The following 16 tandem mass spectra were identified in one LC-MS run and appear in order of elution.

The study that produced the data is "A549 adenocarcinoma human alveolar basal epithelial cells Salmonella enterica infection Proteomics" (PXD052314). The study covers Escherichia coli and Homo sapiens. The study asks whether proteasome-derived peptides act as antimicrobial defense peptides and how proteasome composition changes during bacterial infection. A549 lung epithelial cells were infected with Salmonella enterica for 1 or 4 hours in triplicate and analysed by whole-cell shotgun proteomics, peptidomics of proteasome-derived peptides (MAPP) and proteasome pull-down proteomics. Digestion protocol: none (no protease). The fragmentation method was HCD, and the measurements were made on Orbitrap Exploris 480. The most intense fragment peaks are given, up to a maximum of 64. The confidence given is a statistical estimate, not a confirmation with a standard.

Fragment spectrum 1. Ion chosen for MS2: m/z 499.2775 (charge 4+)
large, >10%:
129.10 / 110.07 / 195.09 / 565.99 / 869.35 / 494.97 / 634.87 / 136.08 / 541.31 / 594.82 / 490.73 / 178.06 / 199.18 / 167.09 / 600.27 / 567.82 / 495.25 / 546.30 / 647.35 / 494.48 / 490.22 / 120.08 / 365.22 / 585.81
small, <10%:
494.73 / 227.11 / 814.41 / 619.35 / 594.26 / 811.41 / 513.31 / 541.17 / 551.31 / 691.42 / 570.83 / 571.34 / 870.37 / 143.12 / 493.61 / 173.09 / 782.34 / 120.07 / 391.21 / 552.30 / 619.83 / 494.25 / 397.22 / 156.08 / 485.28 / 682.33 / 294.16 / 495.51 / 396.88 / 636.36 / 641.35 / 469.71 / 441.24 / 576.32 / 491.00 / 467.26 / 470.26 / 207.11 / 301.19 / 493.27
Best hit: GSKNRTIGVAAKNQQITHA
Certainty: probable
Modified residues: none | Precursor mass error: -0.4 ppm
Ions assigned: imm. H = 110.07 | y2 = 227.11 | y4 = 441.24 | y8++ = 470.26 | y12++ = 619.35 | y7 = 811.41

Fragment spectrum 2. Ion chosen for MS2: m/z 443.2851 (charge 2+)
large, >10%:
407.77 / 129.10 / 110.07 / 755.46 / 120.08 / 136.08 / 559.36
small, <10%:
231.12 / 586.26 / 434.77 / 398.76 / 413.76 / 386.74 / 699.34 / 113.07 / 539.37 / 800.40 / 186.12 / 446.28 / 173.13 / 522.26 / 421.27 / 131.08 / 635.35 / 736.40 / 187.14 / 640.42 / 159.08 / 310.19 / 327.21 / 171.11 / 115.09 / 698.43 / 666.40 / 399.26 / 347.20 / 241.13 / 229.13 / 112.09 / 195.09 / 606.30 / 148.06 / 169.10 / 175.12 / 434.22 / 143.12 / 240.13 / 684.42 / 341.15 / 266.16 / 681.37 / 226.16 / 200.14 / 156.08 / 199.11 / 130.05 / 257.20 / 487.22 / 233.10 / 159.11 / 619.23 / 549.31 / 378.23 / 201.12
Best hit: IGRLVTRA
Certainty: secure
Modified residues: none | Precursor mass error: +0.1 ppm
Ions assigned: imm. R-NH3 = 112.09 | a2 = 143.12 | b2 = 171.11 | y2-NH3 = 229.13 | b3-NH3 = 310.19 | b3 = 327.21 | y3 = 347.20 | y7-NH3++ = 378.23 | y7++ = 386.74 | b7++ = 398.76 | p-NH3++ = 434.77 | y4 = 446.28 | b5 = 539.37 | y5 = 559.36 | b6 = 640.42 | y6-NH3 = 698.43 | y7-NH3 = 755.46

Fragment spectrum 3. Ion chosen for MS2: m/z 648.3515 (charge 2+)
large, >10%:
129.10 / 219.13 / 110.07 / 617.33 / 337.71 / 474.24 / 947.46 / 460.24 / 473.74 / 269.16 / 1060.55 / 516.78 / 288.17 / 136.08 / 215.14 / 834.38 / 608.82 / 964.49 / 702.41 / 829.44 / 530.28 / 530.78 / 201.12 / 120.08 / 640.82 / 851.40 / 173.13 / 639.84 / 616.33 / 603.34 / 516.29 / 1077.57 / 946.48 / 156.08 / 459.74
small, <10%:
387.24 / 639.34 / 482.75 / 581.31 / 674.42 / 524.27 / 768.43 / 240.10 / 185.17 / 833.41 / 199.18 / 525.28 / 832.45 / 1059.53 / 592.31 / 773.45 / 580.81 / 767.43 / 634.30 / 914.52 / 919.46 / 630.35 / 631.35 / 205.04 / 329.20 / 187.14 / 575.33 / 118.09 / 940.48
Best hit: QQEHKAEIITV
Certainty: secure
Modified residues: none | Precursor mass error: +0.3 ppm
Ions assigned: imm. H = 110.07 | y1 = 118.09 | int IT-CO = 187.14 | y2-H2O = 201.12 | int IT = 215.14 | y2 = 219.13 | b2-NH3 = 240.10 | y7++ = 387.24 | b8-H2O++ = 473.74 | b8-NH3++ = 474.24 | b8++ = 482.75 | b9-H2O++ = 530.28 | b9-H2O++ isotope = 530.78 | b10-H2O++ = 580.81 | b10-H2O++ isotope = 581.31 | b5-NH3 = 634.30 | p-H2O++ = 639.34 | p-NH3++ = 639.84 | b7-NH3 = 834.38 | b7 = 851.40 | b8-H2O = 946.48 | b8-NH3 = 947.46 | b8 = 964.49 | b9-NH3 = 1060.55 | b9 = 1077.57

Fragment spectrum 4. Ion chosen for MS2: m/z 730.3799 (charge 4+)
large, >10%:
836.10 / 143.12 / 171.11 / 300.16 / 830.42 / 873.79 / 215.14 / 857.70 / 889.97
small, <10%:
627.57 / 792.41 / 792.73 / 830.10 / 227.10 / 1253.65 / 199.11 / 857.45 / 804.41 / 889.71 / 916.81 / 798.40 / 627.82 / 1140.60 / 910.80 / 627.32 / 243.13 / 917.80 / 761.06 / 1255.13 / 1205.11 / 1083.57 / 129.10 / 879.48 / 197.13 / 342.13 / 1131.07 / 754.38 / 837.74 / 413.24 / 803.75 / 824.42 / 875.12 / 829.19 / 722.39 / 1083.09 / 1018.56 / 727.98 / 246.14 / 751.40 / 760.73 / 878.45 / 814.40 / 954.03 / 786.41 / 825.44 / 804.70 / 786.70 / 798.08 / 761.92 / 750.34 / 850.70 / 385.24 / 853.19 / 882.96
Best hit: GLELPEDEEEKKKQEEKKTKFENL
Certainty: probable
Modified residues: none | Precursor mass error: -0.5 ppm
Ions assigned: a2 = 143.12 | b2 = 171.11 | int PE-CO = 199.11 | int LE-CO = 215.14 | int PE = 227.10 | int LE = 243.13 | y2 = 246.14 | b3 = 300.16 | int PED = 342.13 | a4 = 385.24 | b4 = 413.24 | y17+++ = 722.39 | y6 = 751.40 | b13-H2O++ = 754.38 | y18+++ = 760.73 | y18+++ isotope = 761.06 | y19+++ = 803.75 | y20+++ = 836.10 | y21+++ = 873.79 | y7 = 879.48 | y22+++ = 916.81 | y15++ = 954.03 | y16++ = 1018.56 | y17++ = 1083.09 | y18++ = 1140.60 | y19++ = 1205.11 | y20++ = 1253.65

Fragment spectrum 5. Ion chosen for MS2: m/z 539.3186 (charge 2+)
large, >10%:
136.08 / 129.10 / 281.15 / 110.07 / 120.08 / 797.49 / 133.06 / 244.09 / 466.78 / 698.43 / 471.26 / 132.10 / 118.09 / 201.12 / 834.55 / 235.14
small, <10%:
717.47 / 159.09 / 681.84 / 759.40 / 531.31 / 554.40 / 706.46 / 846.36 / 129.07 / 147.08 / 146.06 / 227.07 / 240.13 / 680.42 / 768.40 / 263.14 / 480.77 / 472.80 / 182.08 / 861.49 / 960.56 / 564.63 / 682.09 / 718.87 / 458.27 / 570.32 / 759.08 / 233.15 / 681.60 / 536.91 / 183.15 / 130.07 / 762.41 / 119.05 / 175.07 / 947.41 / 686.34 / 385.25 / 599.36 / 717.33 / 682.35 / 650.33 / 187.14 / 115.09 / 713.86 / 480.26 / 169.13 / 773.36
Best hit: DQKVKVVYV
Certainty: secure
Modified residues: none | Precursor mass error: -0.3 ppm
Ions assigned: y1 = 118.09 | imm. Y = 136.08 | b2-NH3 = 227.07 | b2 = 244.09 | y2-H2O = 263.14 | y2 = 281.15 | b4 = 471.26 | b8++ = 480.77 | b5 = 599.36 | b6-H2O = 680.42 | b6 = 698.43 | y6 = 706.46 | b7 = 797.49 | y7 = 834.55 | b8 = 960.56

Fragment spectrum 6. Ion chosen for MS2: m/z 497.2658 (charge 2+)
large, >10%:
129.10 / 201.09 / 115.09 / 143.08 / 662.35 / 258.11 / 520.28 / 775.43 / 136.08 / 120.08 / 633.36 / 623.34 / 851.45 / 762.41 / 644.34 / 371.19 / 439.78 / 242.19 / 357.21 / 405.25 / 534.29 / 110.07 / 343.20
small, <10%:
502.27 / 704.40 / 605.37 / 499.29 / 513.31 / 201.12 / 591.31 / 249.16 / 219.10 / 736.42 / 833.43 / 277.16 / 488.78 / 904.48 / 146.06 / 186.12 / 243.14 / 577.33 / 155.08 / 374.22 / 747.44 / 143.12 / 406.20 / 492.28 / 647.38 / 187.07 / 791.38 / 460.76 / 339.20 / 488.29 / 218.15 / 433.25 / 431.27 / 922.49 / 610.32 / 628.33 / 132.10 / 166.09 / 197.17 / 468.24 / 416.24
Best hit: AADLKYIEA
Certainty: secure
Modified residues: none | Precursor mass error: -0.8 ppm
Ions assigned: a2 = 115.09 | imm. Y = 136.08 | b2 = 143.08 | int AD = 187.07 | y2-H2O = 201.09 | y2 = 219.10 | int LK = 242.19 | int IE = 243.14 | int YI-CO = 249.16 | b3 = 258.11 | int YI = 277.16 | a4 = 343.20 | int DLK = 357.21 | b4 = 371.19 | int LKY = 405.25 | int YIE = 406.20 | b5 = 499.29 | int DLKY = 520.28 | int KYIE = 534.29 | y5 = 623.34 | b6-H2O = 644.34 | b6 = 662.35 | y6 = 736.42 | a7 = 747.44 | b7 = 775.43 | y7-H2O = 833.43 | y7 = 851.45 | b8 = 904.48 | y8 = 922.49

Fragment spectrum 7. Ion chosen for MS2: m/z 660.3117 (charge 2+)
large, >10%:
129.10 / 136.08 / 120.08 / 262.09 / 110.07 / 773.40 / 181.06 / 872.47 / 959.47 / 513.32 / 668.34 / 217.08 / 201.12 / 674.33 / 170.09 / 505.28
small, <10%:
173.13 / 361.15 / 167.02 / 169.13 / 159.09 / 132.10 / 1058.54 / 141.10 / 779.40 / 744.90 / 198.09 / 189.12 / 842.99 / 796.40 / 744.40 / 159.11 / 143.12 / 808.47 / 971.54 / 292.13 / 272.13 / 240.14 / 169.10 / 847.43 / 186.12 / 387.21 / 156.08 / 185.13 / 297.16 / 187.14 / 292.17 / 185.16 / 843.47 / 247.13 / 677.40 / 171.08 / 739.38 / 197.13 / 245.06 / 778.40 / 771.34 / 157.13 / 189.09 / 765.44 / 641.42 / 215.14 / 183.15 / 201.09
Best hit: NM(+15.99)VYQYKGMGL
Certainty: secure
Modified residues: oxidation on M2 | Precursor mass error: +2.9 ppm
Ions assigned: y1 = 132.10 | imm. Y = 136.08 | y2 = 189.12 | b2-CH4SO = 198.09 | b2-NH3 = 245.06 | b2 = 262.09 | b3-CH4SO = 297.16 | b3 = 361.15 | y5 = 505.28 | y6 = 668.34 | y7 = 796.40 | y8 = 959.47 | y9 = 1058.54

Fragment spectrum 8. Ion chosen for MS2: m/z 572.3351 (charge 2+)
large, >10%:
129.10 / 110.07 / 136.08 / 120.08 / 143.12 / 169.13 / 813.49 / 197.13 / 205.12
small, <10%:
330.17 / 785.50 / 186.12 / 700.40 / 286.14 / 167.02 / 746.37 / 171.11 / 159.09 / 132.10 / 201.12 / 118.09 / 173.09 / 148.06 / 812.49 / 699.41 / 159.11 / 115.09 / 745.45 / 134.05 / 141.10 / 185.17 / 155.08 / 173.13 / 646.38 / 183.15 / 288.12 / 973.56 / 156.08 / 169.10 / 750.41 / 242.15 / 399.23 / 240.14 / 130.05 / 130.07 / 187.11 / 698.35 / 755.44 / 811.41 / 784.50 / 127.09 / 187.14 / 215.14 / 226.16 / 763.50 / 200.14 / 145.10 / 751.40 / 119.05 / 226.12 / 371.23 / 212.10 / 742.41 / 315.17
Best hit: GLDIVKELKE
Certainty: probable
Modified residues: none | Precursor mass error: +0.8 ppm
Ions assigned: y1-H2O = 130.05 | a2 = 143.12 | y1 = 148.06 | b2 = 171.11 | b3 = 286.14 | y3-H2O = 371.23 | b4 = 399.23 | y5 = 646.38 | y6 = 745.45 | b7 = 755.44 | y8 = 973.56

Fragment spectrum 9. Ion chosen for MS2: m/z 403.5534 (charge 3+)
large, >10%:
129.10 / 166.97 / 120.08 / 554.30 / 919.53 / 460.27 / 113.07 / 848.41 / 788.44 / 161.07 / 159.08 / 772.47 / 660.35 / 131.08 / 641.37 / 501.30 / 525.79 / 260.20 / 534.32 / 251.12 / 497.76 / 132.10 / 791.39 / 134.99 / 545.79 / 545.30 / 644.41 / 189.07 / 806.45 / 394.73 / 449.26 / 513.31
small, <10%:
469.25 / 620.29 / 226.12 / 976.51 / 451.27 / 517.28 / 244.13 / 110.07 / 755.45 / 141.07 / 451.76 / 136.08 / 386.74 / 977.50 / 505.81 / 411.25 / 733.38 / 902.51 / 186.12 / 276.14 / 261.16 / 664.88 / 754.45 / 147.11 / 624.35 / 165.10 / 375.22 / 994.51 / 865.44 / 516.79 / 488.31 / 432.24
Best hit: TGMFQRLDKL
Certainty: secure
Modified residues: none | Precursor mass error: +0.0 ppm
Ions assigned: imm. F = 120.08 | a2 = 131.08 | y1 = 132.10 | b2-H2O = 141.07 | b2 = 159.08 | int GM-CO = 161.07 | int GM = 189.07 | int DK = 244.13 | y2 = 260.20 | int FQ = 276.14 | y3 = 375.22 | y6++ = 386.74 | int FQR = 432.24 | y7-H2O++ = 451.27 | y7-NH3++ = 451.76 | y7++ = 460.27 | y4 = 488.31 | int RLDK = 513.31 | y8-H2O++ = 516.79 | y8-NH3++ = 517.28 | y8++ = 525.79 | y9-H2O++ = 545.30 | y9-NH3++ = 545.79 | y9++ = 554.30 | y5 = 644.41 | y6-H2O = 754.45 | y6-NH3 = 755.45 | y6 = 772.47 | y7-NH3 = 902.51 | y7 = 919.53

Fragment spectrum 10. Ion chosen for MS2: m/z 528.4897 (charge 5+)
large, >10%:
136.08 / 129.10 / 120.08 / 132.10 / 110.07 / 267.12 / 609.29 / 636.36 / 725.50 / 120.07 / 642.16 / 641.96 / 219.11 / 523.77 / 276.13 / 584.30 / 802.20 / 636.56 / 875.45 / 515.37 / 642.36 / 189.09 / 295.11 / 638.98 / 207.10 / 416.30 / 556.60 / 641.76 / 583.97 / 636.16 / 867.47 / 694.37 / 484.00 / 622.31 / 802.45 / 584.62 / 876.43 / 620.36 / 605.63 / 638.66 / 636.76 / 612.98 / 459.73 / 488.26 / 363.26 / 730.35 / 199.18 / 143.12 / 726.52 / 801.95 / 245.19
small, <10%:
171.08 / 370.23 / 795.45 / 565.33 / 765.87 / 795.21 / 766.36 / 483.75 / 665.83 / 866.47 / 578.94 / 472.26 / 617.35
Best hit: RAISHEHSPSDLEAHFVPLVKRL
Certainty: secure
Modified residues: none | Precursor mass error: -0.7 ppm
Ions assigned: imm. H = 110.07 | imm. F = 120.08 | y1 = 132.10 | y6++ = 363.26 | y3 = 416.30 | b8++ = 459.73 | y4 = 515.37 | b15+++ = 556.60 | b5 = 565.33 | b16+++ = 605.63 | b11++ = 609.29 | b17+++ = 638.66 | b12++ = 665.83 | b6 = 694.37 | y6 = 725.50 | b13++ = 730.35 | b14++ = 765.87

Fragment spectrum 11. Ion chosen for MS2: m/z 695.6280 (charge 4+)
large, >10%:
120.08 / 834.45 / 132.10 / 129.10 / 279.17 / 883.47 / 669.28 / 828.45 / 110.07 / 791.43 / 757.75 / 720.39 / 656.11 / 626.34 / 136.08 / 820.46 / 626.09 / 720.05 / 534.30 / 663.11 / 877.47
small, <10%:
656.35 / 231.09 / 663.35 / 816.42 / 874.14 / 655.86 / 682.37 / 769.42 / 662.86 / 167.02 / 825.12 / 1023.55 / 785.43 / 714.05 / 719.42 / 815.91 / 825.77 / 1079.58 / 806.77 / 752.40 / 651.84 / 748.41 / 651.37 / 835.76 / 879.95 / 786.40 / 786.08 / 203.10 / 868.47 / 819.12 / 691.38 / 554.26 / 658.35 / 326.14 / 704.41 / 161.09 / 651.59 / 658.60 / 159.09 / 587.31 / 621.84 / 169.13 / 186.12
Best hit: STHLDDARRQHIAEKTGKILTEFL
Certainty: probable
Modified residues: none | Precursor mass error: +1.9 ppm
Ions assigned: imm. H = 110.07 | imm. F = 120.08 | y1 = 132.10 | a2 = 161.09 | int GK = 186.12 | y2 = 279.17 | b3 = 326.14 | b5 = 554.26 | b6 = 669.28 | b18+++ = 682.37 | p-NH3++++ = 691.38 | y18+++ = 704.41 | b19+++ = 720.05 | b20+++ = 757.75 | b21+++ = 791.43 | b14++ = 815.91 | b14++ isotope = 816.42 | b22+++ = 834.45 | b15++ = 879.95 | b23+++ = 883.47 | b19++ = 1079.58

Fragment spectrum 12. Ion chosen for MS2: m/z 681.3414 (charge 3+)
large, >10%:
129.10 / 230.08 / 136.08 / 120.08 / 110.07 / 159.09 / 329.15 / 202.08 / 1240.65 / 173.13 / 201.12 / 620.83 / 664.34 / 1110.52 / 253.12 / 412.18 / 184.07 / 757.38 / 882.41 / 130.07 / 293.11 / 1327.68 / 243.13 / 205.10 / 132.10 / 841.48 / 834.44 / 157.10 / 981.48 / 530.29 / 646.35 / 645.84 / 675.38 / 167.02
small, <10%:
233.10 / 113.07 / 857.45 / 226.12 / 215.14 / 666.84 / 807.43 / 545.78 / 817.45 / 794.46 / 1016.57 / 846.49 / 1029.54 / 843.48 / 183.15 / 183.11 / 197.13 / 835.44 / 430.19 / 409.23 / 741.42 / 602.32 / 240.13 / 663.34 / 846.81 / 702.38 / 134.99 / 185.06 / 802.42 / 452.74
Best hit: NDVTVWSPQGRIHQIEY
Certainty: probable
Modified residues: none | Precursor mass error: +0.3 ppm
Ions assigned: imm. H = 110.07 | imm. Y = 136.08 | imm. W = 159.09 | int VT-CO = 173.13 | int VT-H2O = 183.11 | int VT = 201.12 | a2 = 202.08 | int IE-CO = 215.14 | int PQ = 226.12 | b2 = 230.08 | int IE = 243.13 | y2-H2O = 293.11 | b3 = 329.15 | b4-H2O = 412.18 | b4 = 430.19 | y10++ = 620.83 | y11++ = 664.34 | y12++ = 757.38 | y6 = 802.42 | y14++ = 857.45 | b8-NH3 = 882.41 | y10 = 1240.65 | y11 = 1327.68

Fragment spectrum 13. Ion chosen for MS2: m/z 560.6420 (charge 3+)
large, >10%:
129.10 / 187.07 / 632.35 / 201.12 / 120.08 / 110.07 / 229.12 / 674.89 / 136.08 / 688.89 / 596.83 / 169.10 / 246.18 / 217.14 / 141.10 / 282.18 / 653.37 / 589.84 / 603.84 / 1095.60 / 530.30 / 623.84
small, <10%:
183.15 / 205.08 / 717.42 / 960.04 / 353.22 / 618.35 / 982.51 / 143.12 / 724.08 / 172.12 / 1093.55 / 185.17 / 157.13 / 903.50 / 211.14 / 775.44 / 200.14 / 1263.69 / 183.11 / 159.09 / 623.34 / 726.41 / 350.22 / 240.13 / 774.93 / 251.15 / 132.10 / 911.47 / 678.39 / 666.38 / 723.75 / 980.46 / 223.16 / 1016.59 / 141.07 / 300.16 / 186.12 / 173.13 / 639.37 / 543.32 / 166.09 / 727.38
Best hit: APLAKVIHDNFGIVEG
Certainty: secure
Modified residues: none | Precursor mass error: -0.1 ppm
Ions assigned: imm. H = 110.07 | imm. F = 120.08 | a2 = 141.10 | b2 = 169.10 | int PL-CO = 183.15 | y2-H2O = 187.07 | int AK = 200.14 | int VE-CO = 201.12 | y2 = 205.08 | int PL = 211.14 | int IH-CO = 223.16 | int VE = 229.12 | int IH = 251.15 | b3 = 282.18 | int VIH = 350.22 | b4 = 353.22 | b10++ = 530.30 | b11++ = 603.84 | b12-H2O++ = 623.34 | b12-NH3++ = 623.84 | b12++ = 632.35 | b13++ = 688.89 | b12 = 1263.69

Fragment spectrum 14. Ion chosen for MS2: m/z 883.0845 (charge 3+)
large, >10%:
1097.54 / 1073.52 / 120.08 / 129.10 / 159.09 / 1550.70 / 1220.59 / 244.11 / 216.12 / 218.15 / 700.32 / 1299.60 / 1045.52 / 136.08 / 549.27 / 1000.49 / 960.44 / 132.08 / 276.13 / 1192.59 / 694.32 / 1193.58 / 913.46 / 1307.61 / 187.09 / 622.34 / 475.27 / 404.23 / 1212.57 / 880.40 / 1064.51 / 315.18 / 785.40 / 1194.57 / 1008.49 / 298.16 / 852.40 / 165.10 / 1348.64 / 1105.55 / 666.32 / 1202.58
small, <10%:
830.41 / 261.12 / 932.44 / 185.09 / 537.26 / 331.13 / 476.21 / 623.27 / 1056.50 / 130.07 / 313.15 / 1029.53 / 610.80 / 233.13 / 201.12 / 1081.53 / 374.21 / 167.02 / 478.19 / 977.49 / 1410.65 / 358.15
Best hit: GWNEGRPYLFQSDPSGAYFAWKA
Certainty: secure
Modified residues: none | Precursor mass error: +0.9 ppm
Ions assigned: imm. F = 120.08 | imm. Y = 136.08 | imm. W = 159.09 | int PS = 185.09 | y2-NH3 = 201.12 | a2 = 216.12 | y2 = 218.15 | int PY-CO = 233.13 | b2 = 244.11 | int PY = 261.12 | int FQ = 276.13 | int PSGA = 313.15 | int WK = 315.18 | int QSD = 331.13 | b3 = 358.15 | int PYL = 374.21 | y3 = 404.23 | y4 = 475.27 | int FQSD = 478.19 | b9++ = 537.26 | y10++ = 549.27 | b10++ = 610.80 | y5 = 622.34 | b6 = 700.32 | y6 = 785.40 | y8 = 913.46 | a8 = 932.44 | b8 = 960.44 | y9 = 1000.49 | a9 = 1045.52 | b9-NH3 = 1056.50 | b9 = 1073.52 | y10 = 1097.54 | a10 = 1192.59 | y21-H2O++ = 1193.58 | y11-H2O = 1194.57 | y21++ = 1202.58 | y11 = 1212.57 | b10 = 1220.59 | y12 = 1299.60 | b11 = 1348.64 | b13 = 1550.70

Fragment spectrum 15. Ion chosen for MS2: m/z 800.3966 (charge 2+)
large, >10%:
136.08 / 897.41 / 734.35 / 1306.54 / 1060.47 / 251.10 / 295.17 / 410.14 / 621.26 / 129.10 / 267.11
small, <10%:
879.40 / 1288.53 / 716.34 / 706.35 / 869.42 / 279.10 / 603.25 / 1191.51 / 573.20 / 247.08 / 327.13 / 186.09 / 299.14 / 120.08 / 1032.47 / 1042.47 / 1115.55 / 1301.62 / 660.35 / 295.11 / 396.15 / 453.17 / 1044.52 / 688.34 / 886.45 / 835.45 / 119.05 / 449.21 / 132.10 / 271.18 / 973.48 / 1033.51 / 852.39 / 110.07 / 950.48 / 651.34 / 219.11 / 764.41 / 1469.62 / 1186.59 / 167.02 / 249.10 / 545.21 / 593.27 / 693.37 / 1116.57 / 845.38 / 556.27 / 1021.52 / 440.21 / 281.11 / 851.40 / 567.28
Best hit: GGALDAAAKMFSKAFD
Certainty: probable
Modified residues: none | Precursor mass error: +1.5 ppm
Ions assigned: imm. F = 120.08 | b3 = 186.09 | y2 = 281.11 | b7 = 556.27 | y5 = 567.28 | b14-H2O++ = 651.34 | b14++ = 660.35 | y7 = 845.38 | b10-NH3 = 869.42 | b10 = 886.45 | y8 = 973.48 | b11 = 1033.51 | y9 = 1044.52 | y10 = 1115.55 | y11 = 1186.59 | y12 = 1301.62

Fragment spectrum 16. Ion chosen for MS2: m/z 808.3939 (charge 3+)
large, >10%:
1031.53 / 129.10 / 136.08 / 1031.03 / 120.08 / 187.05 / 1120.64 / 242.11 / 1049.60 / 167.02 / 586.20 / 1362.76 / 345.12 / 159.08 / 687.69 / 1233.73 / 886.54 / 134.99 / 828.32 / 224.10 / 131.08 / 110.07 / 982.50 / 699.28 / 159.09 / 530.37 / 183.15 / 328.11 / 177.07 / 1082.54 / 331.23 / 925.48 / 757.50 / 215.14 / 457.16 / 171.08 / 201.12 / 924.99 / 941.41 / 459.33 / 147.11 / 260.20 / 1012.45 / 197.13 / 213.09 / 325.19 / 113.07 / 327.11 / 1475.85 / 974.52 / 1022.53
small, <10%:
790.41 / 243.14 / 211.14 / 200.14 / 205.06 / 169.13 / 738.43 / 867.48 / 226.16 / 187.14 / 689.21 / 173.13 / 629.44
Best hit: ASTCPDDEEIELAYEQVAKALK
Certainty: secure
Modified residues: none | Precursor mass error: +1.0 ppm
Ions assigned: y1-H2O = 129.10 | a2 = 131.08 | imm. Y = 136.08 | y1 = 147.11 | b2 = 159.08 | int TC-CO = 177.07 | int TC-H2O = 187.05 | int AK = 200.14 | int TC = 205.06 | int PD = 213.09 | b3-H2O = 242.11 | y2 = 260.20 | y3 = 331.23 | b4-H2O = 345.12 | int PDDE = 457.16 | y4 = 459.33 | y5 = 530.37 | int PDDEE = 586.20 | y6 = 629.44 | y13++ = 738.43 | y7 = 757.50 | y15++ = 867.48 | y8 = 886.54 | y16++ = 924.99 | y17++ = 982.50 | y18-NH3++ = 1022.53 | y18++ = 1031.03 | y18++ isotope = 1031.53 | y9 = 1049.60 | y19++ = 1082.54 | y10 = 1120.64 | y11 = 1233.73 | y12 = 1362.76 | y13 = 1475.85